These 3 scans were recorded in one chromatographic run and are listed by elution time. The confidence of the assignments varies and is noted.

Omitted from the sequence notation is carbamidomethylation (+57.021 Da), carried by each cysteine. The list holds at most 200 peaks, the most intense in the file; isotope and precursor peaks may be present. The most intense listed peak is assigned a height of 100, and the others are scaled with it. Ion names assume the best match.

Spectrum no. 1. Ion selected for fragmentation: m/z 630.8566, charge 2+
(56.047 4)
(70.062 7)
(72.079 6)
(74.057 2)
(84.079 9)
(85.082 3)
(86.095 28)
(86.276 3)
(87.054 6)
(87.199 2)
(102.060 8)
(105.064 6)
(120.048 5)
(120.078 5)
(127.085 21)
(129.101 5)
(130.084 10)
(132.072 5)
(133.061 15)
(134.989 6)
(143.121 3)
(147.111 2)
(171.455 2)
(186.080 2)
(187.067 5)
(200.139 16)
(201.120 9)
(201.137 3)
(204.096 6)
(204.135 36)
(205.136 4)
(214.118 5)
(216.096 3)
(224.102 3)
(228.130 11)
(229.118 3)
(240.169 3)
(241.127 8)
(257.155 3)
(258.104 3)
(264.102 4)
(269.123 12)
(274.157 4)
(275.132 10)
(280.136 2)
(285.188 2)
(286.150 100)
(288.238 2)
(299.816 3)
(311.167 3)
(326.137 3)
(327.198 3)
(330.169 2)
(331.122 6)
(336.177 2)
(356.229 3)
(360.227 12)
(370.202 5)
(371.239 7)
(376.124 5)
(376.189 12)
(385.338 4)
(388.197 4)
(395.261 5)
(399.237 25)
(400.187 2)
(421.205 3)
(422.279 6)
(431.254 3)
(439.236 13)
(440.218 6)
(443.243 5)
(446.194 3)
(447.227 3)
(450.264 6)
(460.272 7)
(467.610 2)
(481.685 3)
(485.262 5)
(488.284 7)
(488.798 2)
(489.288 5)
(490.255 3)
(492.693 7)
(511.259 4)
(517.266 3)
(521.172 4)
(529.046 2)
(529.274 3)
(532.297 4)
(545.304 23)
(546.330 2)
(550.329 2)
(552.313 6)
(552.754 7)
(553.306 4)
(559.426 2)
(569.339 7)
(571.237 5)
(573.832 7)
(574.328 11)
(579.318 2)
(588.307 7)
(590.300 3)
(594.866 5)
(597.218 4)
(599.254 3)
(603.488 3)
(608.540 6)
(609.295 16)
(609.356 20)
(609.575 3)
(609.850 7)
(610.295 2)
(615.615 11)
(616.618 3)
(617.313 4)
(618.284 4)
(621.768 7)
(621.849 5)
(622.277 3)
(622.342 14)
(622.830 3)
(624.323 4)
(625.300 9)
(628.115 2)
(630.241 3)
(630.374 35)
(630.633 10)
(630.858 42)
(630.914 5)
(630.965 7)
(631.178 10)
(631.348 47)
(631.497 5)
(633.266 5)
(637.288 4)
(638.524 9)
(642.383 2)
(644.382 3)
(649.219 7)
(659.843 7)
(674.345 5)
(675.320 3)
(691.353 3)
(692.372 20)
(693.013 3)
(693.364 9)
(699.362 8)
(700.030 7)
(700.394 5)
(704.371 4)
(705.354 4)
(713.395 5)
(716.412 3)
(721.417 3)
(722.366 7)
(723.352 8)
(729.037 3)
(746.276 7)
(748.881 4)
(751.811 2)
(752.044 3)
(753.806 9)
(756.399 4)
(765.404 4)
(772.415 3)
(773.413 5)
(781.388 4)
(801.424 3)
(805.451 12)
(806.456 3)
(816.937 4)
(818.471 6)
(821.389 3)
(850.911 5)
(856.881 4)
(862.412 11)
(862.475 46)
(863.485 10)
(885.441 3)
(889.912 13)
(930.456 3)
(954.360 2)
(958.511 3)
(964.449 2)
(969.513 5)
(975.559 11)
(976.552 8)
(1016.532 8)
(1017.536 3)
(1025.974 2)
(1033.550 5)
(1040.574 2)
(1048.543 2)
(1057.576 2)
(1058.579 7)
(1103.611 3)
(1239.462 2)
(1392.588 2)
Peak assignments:
147.11  y1+ +K
204.14  y2+ +G
360.23  y4+ +GV
431.25  y5+ +A
488.28  y6+ +G
545.30  y7+ +G
692.37  y8+ +F
805.45  y9+ +L
862.48  y10+ +G
975.56  y11+ +I
573.83  y12++ +K[Carbamyl]
286.15  b3+ +GGK[Carbamyl]
399.24  b4+ +I
569.34  b6+ +GL
716.41  b7+ +F
958.51  b11+
1057.58  b12+ +V
129.10  y1-H2O+
130.08  y1-NH3+
269.12  b3-NH3+
439.24  b5-NH3+
552.31  b6-NH3+
756.40  b8-NH3+
87.05  a2+
371.24  a4+
621.85  precursor-H2O++
622.34  precursor-NH3++
630.86  precursor++
214.12  GVG internal
72.08  immonium V
86.10  immonium L/I
120.08  immonium F
205.14  y2+ iso1
806.46  y9+ iso1
863.49  y10+ iso1
Rank 1: GGK[Carbamyl]IGLFGGAGVGK
Probability: 0.90

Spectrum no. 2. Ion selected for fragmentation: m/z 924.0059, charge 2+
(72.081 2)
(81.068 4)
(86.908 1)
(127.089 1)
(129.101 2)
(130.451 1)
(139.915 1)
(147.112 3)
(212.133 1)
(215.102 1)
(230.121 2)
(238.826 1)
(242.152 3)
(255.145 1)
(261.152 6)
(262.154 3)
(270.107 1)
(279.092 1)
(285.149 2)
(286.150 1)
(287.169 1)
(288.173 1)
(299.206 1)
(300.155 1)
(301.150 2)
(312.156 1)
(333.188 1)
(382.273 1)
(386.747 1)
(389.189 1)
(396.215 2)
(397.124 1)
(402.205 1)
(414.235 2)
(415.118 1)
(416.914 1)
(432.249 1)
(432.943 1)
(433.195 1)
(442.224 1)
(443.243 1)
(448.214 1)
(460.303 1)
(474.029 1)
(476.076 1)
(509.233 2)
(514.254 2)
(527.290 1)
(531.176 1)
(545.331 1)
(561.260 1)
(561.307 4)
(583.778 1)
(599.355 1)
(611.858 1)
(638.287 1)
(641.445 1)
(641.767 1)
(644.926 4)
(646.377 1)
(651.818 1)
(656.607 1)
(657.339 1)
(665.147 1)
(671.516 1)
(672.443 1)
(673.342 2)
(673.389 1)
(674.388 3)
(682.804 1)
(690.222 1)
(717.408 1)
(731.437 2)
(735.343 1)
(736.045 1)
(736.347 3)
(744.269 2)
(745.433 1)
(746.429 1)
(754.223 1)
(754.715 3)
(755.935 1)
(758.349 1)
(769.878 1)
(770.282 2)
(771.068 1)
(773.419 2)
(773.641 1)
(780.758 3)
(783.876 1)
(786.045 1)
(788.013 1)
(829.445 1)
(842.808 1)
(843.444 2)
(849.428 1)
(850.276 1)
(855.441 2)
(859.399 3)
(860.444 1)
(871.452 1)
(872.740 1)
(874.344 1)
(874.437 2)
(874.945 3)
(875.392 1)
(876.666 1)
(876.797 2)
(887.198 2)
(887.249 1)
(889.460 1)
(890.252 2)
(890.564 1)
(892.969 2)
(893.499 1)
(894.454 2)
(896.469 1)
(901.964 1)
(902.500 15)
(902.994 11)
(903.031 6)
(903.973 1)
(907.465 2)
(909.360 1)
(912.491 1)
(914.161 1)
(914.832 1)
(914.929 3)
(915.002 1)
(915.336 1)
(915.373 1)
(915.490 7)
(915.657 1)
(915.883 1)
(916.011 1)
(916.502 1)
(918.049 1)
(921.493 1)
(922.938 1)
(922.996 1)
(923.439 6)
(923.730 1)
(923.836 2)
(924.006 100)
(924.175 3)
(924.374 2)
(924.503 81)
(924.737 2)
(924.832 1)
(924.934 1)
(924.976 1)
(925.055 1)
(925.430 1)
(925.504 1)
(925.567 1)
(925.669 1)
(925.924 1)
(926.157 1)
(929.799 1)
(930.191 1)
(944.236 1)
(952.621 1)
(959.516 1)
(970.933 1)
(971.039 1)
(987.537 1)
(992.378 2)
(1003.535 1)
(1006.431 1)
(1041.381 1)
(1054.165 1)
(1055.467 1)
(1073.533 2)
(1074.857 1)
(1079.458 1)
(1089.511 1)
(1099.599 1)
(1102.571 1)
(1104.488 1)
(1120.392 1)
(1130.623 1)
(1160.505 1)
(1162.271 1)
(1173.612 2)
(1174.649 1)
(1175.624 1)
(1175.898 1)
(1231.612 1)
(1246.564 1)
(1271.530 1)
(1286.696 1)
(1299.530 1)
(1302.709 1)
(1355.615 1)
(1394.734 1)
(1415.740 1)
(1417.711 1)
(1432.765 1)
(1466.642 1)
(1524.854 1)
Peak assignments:
147.11  y1+ +K
261.15  y2+ +N
432.25  y3+ +K[Carbamyl]
545.33  y4+ +L
673.39  y5+ +Q
987.54  y8+ +VNT
1102.57  y9+ +D
1173.61  y10+ +A
1286.70  y11+ +L
301.15  b3+ +KGD
414.24  b4+ +L
561.31  b5+ +F
674.39  b6+ +L
745.43  b7+ +A
860.44  b8+ +D
959.52  b9+ +V
1415.74  b13+
129.10  y1-H2O+
871.45  y7-NH3+
396.22  b4-H2O+
915.00  precursor-H2O++
915.49  precursor-NH3++
924.01  precursor++
72.08  immonium V
924.50  precursor++ iso1
Rank 1: KGDLFLADVNTQLK[Carbamyl]NK
Probability: 0.90

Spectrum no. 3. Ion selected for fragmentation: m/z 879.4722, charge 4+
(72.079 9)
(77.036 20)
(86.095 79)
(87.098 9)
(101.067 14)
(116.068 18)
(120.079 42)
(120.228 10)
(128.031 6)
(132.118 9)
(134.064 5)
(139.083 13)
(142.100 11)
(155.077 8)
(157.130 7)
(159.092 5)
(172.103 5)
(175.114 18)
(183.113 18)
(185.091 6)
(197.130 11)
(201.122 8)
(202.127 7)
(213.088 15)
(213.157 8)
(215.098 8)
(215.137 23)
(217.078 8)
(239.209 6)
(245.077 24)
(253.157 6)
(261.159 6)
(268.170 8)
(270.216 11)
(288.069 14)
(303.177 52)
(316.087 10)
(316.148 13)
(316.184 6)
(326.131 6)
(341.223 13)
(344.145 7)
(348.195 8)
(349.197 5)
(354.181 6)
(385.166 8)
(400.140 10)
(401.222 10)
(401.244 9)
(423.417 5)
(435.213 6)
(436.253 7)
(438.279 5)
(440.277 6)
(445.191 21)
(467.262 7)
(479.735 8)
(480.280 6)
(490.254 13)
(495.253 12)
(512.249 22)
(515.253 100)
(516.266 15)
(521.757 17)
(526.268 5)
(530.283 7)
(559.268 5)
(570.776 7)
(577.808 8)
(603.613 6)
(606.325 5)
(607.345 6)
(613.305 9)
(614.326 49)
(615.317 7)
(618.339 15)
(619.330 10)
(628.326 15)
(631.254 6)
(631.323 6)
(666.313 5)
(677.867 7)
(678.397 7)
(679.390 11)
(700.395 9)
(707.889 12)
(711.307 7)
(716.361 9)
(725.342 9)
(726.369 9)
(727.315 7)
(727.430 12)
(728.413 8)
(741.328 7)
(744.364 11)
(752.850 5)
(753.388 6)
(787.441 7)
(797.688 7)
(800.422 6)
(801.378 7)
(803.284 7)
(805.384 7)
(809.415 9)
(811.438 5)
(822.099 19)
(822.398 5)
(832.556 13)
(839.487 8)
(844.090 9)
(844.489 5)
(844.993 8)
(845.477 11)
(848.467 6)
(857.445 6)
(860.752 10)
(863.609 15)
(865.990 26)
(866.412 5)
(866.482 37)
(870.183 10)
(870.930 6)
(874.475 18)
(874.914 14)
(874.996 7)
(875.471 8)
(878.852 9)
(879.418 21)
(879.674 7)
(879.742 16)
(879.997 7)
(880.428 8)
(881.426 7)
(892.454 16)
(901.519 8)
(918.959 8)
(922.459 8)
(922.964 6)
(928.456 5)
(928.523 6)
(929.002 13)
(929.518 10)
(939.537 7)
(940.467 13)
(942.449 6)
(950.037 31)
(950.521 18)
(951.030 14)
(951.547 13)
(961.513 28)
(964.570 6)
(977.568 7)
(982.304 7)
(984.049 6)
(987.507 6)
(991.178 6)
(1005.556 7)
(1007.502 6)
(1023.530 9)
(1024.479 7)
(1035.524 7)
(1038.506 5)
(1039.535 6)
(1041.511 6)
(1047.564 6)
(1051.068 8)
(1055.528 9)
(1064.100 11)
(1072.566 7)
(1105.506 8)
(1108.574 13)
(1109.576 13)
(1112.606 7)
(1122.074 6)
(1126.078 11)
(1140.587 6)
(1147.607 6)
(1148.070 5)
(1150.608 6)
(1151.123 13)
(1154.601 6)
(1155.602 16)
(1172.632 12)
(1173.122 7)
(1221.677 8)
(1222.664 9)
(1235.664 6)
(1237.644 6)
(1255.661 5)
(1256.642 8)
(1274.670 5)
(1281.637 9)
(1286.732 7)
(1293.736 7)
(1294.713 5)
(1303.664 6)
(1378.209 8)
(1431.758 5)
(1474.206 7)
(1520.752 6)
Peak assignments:
303.18  y2+ +QR
515.25  y4+ +PD
614.33  y5+ +V
874.48  y7+ +FI
961.51  y8+ +S
1108.57  y9+ +F
1221.68  y10+ +I
865.99  y15++
901.52  y16++ +A
950.04  y17++ +P
316.15  b3+ +VDT
744.36  b7+
857.45  b8+ +L
1172.63  b11+ +TTI
1147.61  b22++
1274.67  y11-H2O+
1005.56  y18-H2O++
1112.61  y20-H2O++
727.32  b7-NH3+
940.47  b9-H2O+
1041.51  b10-H2O+
1154.60  b11-H2O+
1155.60  b11-NH3+
1255.66  b12-H2O+
1256.64  b12-NH3+
716.36  a7+
344.15  VDE internal
348.20  IFS internal
445.19  TVDE internal
72.08  immonium V
86.10  immonium L/I
120.08  immonium F
87.10  immonium L/I iso1
875.47  y7+ iso1
1109.58  y9+ iso1
Rank 1: VDTNSNLLTTITVDEPAPGLK[Carbamyl]AIFSFIVPDQR
Probability: 0.40
Other candidates: another sequence or form, 0.60

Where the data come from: Source species: Morus alba. Sample details: material: suspension culture cells; extract: total protein, phenol extraction, tryptic digest. The protein sample was treated with trypsin for digestion. Fragmentation by CID; spectra measured on 6550 iFunnel Q-TOF LC/MS.